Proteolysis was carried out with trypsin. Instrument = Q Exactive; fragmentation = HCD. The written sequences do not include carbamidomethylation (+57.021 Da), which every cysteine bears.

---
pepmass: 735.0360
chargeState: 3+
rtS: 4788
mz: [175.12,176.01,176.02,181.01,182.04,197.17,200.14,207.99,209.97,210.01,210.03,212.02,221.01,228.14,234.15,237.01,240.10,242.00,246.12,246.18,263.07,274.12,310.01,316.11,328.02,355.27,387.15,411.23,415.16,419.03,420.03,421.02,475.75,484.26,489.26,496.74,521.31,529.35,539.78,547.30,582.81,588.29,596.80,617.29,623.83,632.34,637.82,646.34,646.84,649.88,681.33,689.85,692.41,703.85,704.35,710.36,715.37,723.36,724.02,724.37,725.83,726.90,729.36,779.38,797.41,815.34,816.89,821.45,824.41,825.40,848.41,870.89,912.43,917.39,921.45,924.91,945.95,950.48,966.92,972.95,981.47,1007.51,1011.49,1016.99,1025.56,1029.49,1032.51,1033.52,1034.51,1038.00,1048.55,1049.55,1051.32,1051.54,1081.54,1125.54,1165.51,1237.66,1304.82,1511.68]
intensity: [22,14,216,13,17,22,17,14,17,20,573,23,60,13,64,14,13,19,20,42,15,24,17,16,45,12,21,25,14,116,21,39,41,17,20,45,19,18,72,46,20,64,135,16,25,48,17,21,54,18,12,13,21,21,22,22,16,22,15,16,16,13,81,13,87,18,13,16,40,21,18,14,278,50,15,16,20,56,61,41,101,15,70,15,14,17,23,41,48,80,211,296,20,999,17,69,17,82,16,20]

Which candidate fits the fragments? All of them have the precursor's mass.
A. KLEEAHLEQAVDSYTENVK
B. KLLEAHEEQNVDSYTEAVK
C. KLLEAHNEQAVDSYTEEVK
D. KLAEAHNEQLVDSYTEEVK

B fits best. For the b and y ions, the match counts are 11 for A, 21 for B, 7 for C and 4 for D.

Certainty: confident
What each peak is: 234.15 = b4-NH3²⁺, 246.18 = y2, 355.27 = b3, 387.15 = internal EEQ, 411.23 = b7²⁺, 475.75 = b8²⁺, 539.78 = b9²⁺, 547.30 = y5, 588.29 = b10-NH3²⁺, 596.80 = b10²⁺, 637.82 = b11-NH3²⁺, 646.34 = b11²⁺, 692.41 = b6, 703.85 = b12²⁺, 704.35 = b12²⁺ iso1, 710.36 = y6, 729.36 = prec-NH3³⁺, 779.38 = y7-H2O, 797.41 = y7, 821.45 = b7, 870.89 = b15-NH3²⁺, 912.43 = y8, 924.91 = y16²⁺, 950.48 = b8, 972.95 = y17-NH3²⁺, 981.47 = y17²⁺, 1011.49 = y9, 1029.49 = y18-NH3²⁺, 1038.00 = y18²⁺, 1125.54 = y10, 1511.68 = y13